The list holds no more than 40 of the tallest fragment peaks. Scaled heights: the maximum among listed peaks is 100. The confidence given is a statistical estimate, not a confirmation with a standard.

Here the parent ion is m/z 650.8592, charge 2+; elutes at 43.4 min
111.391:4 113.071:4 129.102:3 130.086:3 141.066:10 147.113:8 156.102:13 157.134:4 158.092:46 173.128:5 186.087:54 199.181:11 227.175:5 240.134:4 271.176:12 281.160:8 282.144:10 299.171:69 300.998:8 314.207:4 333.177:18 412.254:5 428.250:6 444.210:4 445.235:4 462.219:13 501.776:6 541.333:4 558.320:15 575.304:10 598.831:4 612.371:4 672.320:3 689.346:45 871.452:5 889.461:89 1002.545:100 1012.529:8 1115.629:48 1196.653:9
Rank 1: NALLK[Lactyl]NLEGEK (0.90)
Chemical formula: C56H97N15O20
Calculated mass: 1299.7034 Da
Mass error: +0.3 ppm
Bond coverage: 8 of 10
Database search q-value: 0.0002
Source protein: Myosin heavy chain, muscle isoform X5 (LOC113201709, A0A9C6XQK9)
Location: 891-901
Annotated peaks: [(147.113, "y1+ +K"), (333.177, "y3+ +GE"), (462.219, "y4+ +E"), (575.304, "y5+ +L"), (689.346, "y6+ +N"), (889.461, "y7+ +K[Lactyl]"), (445.235, "y7++"), (1002.545, "y8+ +L"), (501.776, "y8++"), (1115.629, "y9+ +L"), (558.320, "y9++"), (186.087, "b2+ +NA"), (299.171, "b3+ +L"), (412.254, "b4+ +L"), (612.371, "b5+ +K[Lactyl]"), (129.102, "y1-H2O+"), (130.086, "y1-NH3+"), (444.210, "y4-H2O+"), (672.320, "y6-NH3+"), (871.452, "y7-H2O+"), (281.160, "b3-H2O+"), (282.144, "b3-NH3+"), (158.092, "a2+"), (271.176, "a3+"), (199.181, "internal-LL-CO"), (227.175, "internal-LL"), (314.207, "internal-LK[Lactyl]"), (428.250, "internal-LK[Lactyl]N"), (541.333, "internal-LLK[Lactyl]N")]

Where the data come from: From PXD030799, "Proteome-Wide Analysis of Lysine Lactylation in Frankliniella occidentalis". Origin (species): Frankliniella sp. BIOUG14947-G11. Whole thrips ground in liquid nitrogen, urea lysis, TCA precipitation, trypsin digestion, anti-L-lactyllysine antibody immunoaffinity enrichment; nanoLC reversed-phase C18, 60 min gradient, Orbitrap data-dependent MS/MS (HCD). The proteins were cleaved with trypsin. Instrument: Q Exactive HF, HCD.